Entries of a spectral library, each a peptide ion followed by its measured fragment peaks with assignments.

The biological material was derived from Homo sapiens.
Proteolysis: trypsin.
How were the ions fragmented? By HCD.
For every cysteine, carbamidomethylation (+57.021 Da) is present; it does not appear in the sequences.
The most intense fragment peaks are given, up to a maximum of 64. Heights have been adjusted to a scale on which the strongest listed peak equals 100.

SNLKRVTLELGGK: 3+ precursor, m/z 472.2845
102.0558 [16] [imm E]
110.0716 [37]
115.0509 [10]
120.0811 [52]
129.1025 [100] [y1-18]
130.0867 [57] [y1-17]
136.0758 [66]
143.1181 [23]
147.1130 [63] [y1]
157.0614 [28]
170.1182 [27]
171.1139 [8]
173.1283 [8]
177.1024 [5]
183.1124 [5]
185.0568 [17] [b2-17]
186.1239 [6] [y2-18]
187.1447 [5]
193.0981 [24]
197.1302 [7]
201.1242 [23]
202.0826 [56] [b2]
204.1346 [30] [y2]
212.1285 [14]
213.1126 [10]
215.1397 [9]
221.0929 [10]
223.1082 [17]
225.0994 [8]
229.1185 [9]
235.1070 [6]
249.1596 [6]
253.1195 [24]
261.1570 [22] [y3]
280.1003 [46]
294.0395 [23]
350.0446 [38]
368.0569 [44]
374.2417 [26] [y4]
428.2671 [9]
437.9339 [6]
442.7869 [6]
443.2754 [16] [y12^3+]
455.1927 [6]
455.2534 [8]
466.6140 [25] [parent-17^3+]
475.2287 [31]
486.7963 [18] [y9^2+]
503.2832 [8] [y5]
521.3056 [10] [b9^2+]
524.7655 [8]
540.8024 [6]
550.8435 [59] [y10^2+]
598.3898 [6] [y11-18^2+]
607.3846 [73] [y11^2+]
616.3649 [16] [y6]
634.8732 [6] [b12^2+]
643.8786 [9]
655.8987 [28] [y12-17^2+]
664.4100 [19] [y12^2+]
669.8895 [22]
717.3914 [8]
830.4423 [7]
840.5295 [7]
Probability: 99%

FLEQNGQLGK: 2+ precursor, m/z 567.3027
101.0714 [8] [imm Q]
102.0553 [5] [imm E]
103.0544 [5]
110.0714 [4]
116.0706 [5]
120.0809 [100] [imm F]
129.0656 [5]
129.1024 [8] [y1-18]
130.0863 [2] [y1-17]
136.0758 [8]
137.1158 [3]
143.0811 [2]
147.1124 [4] [y1]
161.0921 [4]
171.0767 [4]
175.1183 [4]
185.1267 [5]
186.0875 [2] [int GQ]
186.1233 [7] [y2-18]
187.1438 [10]
197.1276 [2]
204.1341 [18] [y2]
207.1125 [2]
212.1026 [4]
215.1391 [7] [int LE-28]
219.1496 [4]
225.0972 [4]
233.1646 [61] [a2]
240.0972 [6] [int EQ-18]
243.1334 [4] [int LE]
258.1084 [2] [int EQ]
261.1595 [17] [b2]
283.1031 [4]
300.1290 [8] [int QNG]
317.2182 [11] [y3]
318.1896 [2]
411.1620 [9]
428.1868 [2] [int QNGQ]
502.2977 [7] [y5]
524.1896 [2]
539.2199 [4]
544.7517 [4]
599.3126 [2] [y6-17]
605.2879 [4]
615.3419 [6]
616.3393 [11] [y6]
619.3610 [5]
643.4109 [2]
652.3002 [2]
653.4146 [3]
720.3233 [4]
726.3805 [4]
727.3724 [10] [y7-17]
740.4132 [2]
744.3969 [8] [y7]
831.4857 [5]
838.3892 [3]
841.4957 [5]
855.4315 [8] [y8-18]
856.4130 [6] [y8-17]
873.4417 [32] [y8]
917.4682 [2]
920.4369 [7]
986.5155 [5]
Probability: 99%

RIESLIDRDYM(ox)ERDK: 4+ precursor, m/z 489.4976
102.0554 [14] [imm E]
110.0716 [11]
120.0810 [25]
129.1025 [23] [y1-18]
130.0865 [26] [y1-17]
136.0757 [17] [imm Y]
147.1130 [29] [y1]
173.1285 [9]
199.1805 [10]
207.1130 [35]
233.1649 [26]
235.1074 [8]
261.1598 [11]
270.1926 [22] [b2]
311.1657 [14]
325.6729 [11]
359.1930 [13]
382.2188 [18]
397.1951 [10] [y6-64^2+]
399.2352 [38] [b3]
423.2506 [17]
429.1953 [16] [y6^2+]
452.8784 [10] [y10^3+]
458.2731 [16] [a4]
459.2065 [13]
468.2577 [24] [b4-18]
468.9944 [12]
469.2456 [24] [b4-17]
473.4974 [83] [parent-64^4+]
473.7481 [83] [parent-64^4+ 13C]
484.9944 [15] [parent-18^4+]
485.2422 [25] [parent-17^4+]
486.2676 [100] [b4]
503.2829 [45]
515.7478 [19]
526.2252 [7]
532.7601 [8]
547.2883 [11] [y4]
549.7992 [50] [b9^2+]
571.3569 [18] [a5]
581.7621 [12]
582.2891 [22]
582.7672 [14]
588.2961 [23]
590.2733 [36]
599.3517 [55] [b5]
603.6249 [28] [b14^3+]
609.6288 [30]
613.7607 [14] [y9-17^2+]
614.7662 [16]
617.3352 [14]
621.3248 [28]
622.2649 [36]
631.3293 [12] [b10^2+]
637.8098 [11]
638.3047 [13]
646.8156 [55] [y10-64^2+]
650.3502 [37]
669.8094 [14] [y10-18^2+]
670.3047 [18] [y10-17^2+]
678.8144 [66] [y10^2+]
692.3640 [9]
703.3577 [7]
804.3163 [7]
Probability: 99%

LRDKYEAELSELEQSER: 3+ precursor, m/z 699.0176
101.0716 [23] [imm Q]
102.0557 [27] [imm E]
110.0718 [19]
120.0813 [62]
129.1026 [31]
136.0760 [47] [imm Y]
137.1167 [16]
157.1340 [19]
173.1288 [23]
175.1193 [22] [y1]
185.1284 [28]
201.1236 [21]
217.0825 [16]
239.0957 [16]
242.1504 [18]
244.0934 [45]
329.1826 [15]
357.1769 [22]
391.1938 [14] [y3]
407.2498 [13]
438.7327 [20] [b7^2+]
485.2366 [14]
503.2536 [32] [b8^2+]
519.2535 [23] [y4]
545.7985 [21]
559.7959 [23] [b9^2+]
580.2471 [32]
594.2952 [26]
596.2938 [29]
610.3268 [16]
614.3141 [26]
648.2954 [52] [y5]
679.3162 [32]
689.0192 [19]
691.3697 [17]
693.3467 [20] [parent-17^3+]
694.6914 [34]
695.0251 [49]
701.0349 [24]
723.3770 [25]
727.3975 [17]
761.3805 [51] [y6]
765.0688 [16]
778.3876 [24]
794.9805 [14]
801.4091 [17]
802.8895 [14]
810.4454 [25]
814.4306 [61]
830.3992 [15]
852.4185 [23]
860.3933 [23]
890.4232 [39] [y7]
893.9791 [14]
909.5084 [19]
913.5029 [41]
938.4476 [23]
951.4850 [14]
977.4544 [100] [y8]
1005.5001 [16] [b8]
1011.9772 [14]
1041.5596 [32]
1090.5369 [21] [y9]
1091.5521 [21]
Probability: 99%

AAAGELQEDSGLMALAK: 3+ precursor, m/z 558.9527
101.0717 [11] [imm Q]
102.0557 [11] [imm E]
104.0533 [9] [imm M]
115.0871 [24] [a2]
120.0811 [19]
128.1072 [8]
129.0665 [10]
129.1027 [9] [y1-18]
130.0867 [7] [y1-17]
136.0758 [3]
143.0819 [25] [b2]
143.1179 [5]
147.1133 [11] [y1]
158.2595 [3]
169.1330 [3]
173.1286 [10]
175.0721 [3]
185.1653 [100]
187.0714 [9]
199.1804 [3]
201.1239 [14] [y2-17]
203.0668 [3]
213.1602 [40]
214.1184 [7] [b3]
215.1396 [5]
217.1364 [6]
218.1503 [13] [y2]
219.1498 [3]
227.0661 [6]
229.1184 [8]
235.1080 [3]
241.0815 [3]
242.1497 [9]
244.1654 [5]
258.1086 [20] [int AGE]
301.1871 [19]
329.1442 [5] [int AAGE]
331.2342 [9] [y3]
342.2030 [10]
343.2005 [3]
355.1618 [3]
371.1935 [8] [int ELQ]
382.1715 [3] [b5-18]
400.1823 [14] [b5]
402.2718 [16] [y4]
414.2724 [18]
513.2671 [7] [b6]
529.3046 [5]
530.2977 [3]
533.3125 [25] [y5]
545.3140 [8]
633.0646 [3]
646.3928 [6] [y6]
676.3679 [18]
677.3629 [5]
703.4163 [20] [y7]
775.4370 [25]
790.4521 [14] [y8]
886.4758 [13]
904.4788 [73]
1003.5471 [14]
1016.5037 [3] [y10-18]
1034.5210 [12] [y10]
1035.5117 [6]
Probability: 99%